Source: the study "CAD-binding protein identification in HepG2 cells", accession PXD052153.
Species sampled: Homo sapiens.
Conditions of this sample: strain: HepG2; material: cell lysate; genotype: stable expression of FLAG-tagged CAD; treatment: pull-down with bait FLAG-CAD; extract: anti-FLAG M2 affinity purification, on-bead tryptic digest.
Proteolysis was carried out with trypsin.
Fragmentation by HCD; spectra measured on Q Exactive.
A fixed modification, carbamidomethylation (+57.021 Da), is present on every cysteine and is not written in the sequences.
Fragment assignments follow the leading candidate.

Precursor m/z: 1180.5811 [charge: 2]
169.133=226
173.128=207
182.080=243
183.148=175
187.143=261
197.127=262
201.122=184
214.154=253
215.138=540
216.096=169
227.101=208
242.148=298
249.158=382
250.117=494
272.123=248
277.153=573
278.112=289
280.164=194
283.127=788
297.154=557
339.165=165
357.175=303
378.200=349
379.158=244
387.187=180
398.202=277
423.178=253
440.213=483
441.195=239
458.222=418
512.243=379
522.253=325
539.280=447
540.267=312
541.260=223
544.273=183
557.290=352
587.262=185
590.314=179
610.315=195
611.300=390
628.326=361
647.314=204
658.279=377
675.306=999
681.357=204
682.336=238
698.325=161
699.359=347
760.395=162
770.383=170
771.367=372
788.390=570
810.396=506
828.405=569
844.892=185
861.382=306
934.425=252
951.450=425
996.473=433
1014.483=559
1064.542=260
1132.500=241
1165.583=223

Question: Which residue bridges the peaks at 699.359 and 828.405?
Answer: The distance between the peaks is 129.046, which fits the residue mass of glutamate (E), 129.043.

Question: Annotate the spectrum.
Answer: 182.080 = y1 +Y | 283.127 = y2 +T | 242.148 = b2 +QI | 357.175 = b3 +D | 458.222 = b4 +T | 557.290 = b5 +V | 628.326 = b6 +A | 699.359 = b7 +A | 828.405 = b8 +E | 1014.483 = b9 +W | 378.200 = y3-18 | 541.260 = y4-18 | 339.165 = b3-18 | 440.213 = b4-18 | 441.195 = b4-17 | 539.280 = b5-18 | 540.267 = b5-17 | 610.315 = b6-18 | 611.300 = b6-17 | 681.357 = b7-18 | 682.336 = b7-17 | 810.396 = b8-18 | 996.473 = b9-18 | 214.154 = a2 | 173.128 = TV-28 internal | 187.143 = LT-28 internal | 197.127 = LT-18 internal | 201.122 = TV internal | 215.138 = LT internal | 216.096 = TN internal | 249.158 = YL-28 internal | 250.117 = NY-28 internal | 272.123 = AAE internal | 277.153 = YL internal | 278.112 = NY internal | 297.154 = PAQ internal | 379.158 = TNY internal | 387.187 = DTVA internal | 398.202 = PAQT internal | 512.243 = PAQTN internal | 675.306 = PAQTNY internal

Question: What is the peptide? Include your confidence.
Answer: QIDTVAAEWPAQTNYLYLTY - high